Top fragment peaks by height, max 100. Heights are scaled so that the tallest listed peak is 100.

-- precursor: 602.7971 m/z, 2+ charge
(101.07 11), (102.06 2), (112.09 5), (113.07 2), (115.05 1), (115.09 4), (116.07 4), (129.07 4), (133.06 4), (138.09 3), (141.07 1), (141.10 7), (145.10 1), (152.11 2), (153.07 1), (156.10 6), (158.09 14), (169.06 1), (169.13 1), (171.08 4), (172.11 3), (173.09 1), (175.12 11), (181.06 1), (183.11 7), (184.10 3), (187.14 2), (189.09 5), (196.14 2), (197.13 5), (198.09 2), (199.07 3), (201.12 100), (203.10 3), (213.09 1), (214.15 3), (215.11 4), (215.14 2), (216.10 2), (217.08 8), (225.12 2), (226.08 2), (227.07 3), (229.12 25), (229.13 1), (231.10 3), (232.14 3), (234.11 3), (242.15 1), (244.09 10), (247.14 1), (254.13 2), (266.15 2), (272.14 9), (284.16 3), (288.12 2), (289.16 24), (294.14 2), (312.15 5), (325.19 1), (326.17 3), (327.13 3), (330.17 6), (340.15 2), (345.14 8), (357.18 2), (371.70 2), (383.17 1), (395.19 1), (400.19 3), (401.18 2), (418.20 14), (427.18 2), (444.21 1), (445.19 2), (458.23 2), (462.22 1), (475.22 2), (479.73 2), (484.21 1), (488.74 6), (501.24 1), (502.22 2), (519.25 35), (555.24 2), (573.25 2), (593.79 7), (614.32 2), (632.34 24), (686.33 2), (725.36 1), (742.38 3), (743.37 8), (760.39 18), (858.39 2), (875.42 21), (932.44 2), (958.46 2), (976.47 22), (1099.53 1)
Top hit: DLTDQLTEGGR, high, 90%
PTMs: none
Precursor neutral mass: 1203.580 Da
Order taken from the database: D1-L2
Explained peaks: 101.07 [imm(Q)] | 102.06 [imm(E)] | 112.09 [imm(R-NH3)] | 115.05 [int. GG] | 158.09 [y1-NH3] | 175.12 [y1] | 187.14 [int. LT-CO] | 189.09 [int. TD-CO] | 197.13 [int. LT-H2O] | 199.07 [int. TD-H2O] | 201.12 [a2] | 203.10 [int. TE-CO] | 213.09 [int. TE-H2O] | 214.15 [int. QL-CO] | 215.11 [y2-NH3] | 215.14 [int. LT] | 216.10 [int. DQ-CO] | 217.08 [int. TD] | 229.12 [b2] | 231.10 [int. TE] | 232.14 [y2] | 242.15 [int. QL] | 244.09 [int. DQ] | 272.14 [y3-NH3] | 288.12 [int. TEG] | 289.16 [y3] | 312.15 [b3-H2O] | 327.13 [int. TDQ-H2O] | 330.17 [b3] | 345.14 [int. TDQ] | 357.18 [int. DQL] | 371.70 [y7-H2O++] | 400.19 [y4-H2O] | 401.18 [y4-NH3] | 418.20 [y4] | 427.18 [b4-H2O] | 445.19 [b4] | 458.23 [int. LTDQ] | 479.73 [y9-H2O++] | 488.74 [y9++] | 501.24 [y5-H2O] | 502.22 [y5-NH3] | 519.25 [y5] | 555.24 [b5-H2O] | 573.25 [b5] | 593.79 [p-H2O++] | 614.32 [y6-H2O] | 632.34 [y6] | 686.33 [b6] | 742.38 [y7-H2O] | 743.37 [y7-NH3] | 760.39 [y7] | 858.39 [y8-NH3] | 875.42 [y8] | 958.46 [y9-H2O] | 976.47 [y9]

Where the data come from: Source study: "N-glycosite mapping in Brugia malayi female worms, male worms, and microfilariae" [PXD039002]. This one is from Brugia malayi. Sample details: material: whole worms; time: adult male; treatment: PNGase F deglycosylation in 18O water; extract: total tryptic peptides (no enrichment). For digestion, trypsin was used. MS used: Q Exactive.